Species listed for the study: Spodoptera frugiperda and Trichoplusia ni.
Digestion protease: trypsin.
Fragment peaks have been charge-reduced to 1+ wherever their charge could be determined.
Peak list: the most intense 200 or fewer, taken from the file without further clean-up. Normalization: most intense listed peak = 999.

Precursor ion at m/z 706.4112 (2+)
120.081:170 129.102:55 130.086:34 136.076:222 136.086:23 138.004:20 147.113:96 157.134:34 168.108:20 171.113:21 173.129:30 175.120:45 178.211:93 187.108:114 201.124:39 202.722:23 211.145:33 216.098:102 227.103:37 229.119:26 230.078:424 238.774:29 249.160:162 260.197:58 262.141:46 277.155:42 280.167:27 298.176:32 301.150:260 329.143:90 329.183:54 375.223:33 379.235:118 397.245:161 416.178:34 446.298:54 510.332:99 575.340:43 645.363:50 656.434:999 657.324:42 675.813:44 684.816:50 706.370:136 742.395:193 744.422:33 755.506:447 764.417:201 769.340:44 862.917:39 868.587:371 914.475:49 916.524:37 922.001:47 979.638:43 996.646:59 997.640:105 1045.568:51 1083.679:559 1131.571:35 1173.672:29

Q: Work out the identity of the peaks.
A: 129.102 [y(1)-H2O], 130.086 [y(1)-NH3], 147.113 [y(1)], 173.129 [internal LS-CO], 187.108 [internal VS], 201.124 [internal LS], 211.145 [internal PL], 216.098 [internal SQ], 230.078 [b(3)], 260.197 [y(2)], 280.167 [internal PLS-H2O], 298.176 [internal PLS], 301.150 [a(4)], 329.143 [b(4)], 329.183 [internal SQL], 397.245 [internal VPLS], 416.178 [b(5)], 446.298 [y(4)], 510.332 [internal PLSVI], 656.434 [y(6)], 657.324 [b(7)], 755.506 [y(7)], 868.587 [y(8)], 996.646 [y(9)], 1083.679 [y(10)]

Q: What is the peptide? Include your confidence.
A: {"GGDVSQLVPLSVIK": "99%"}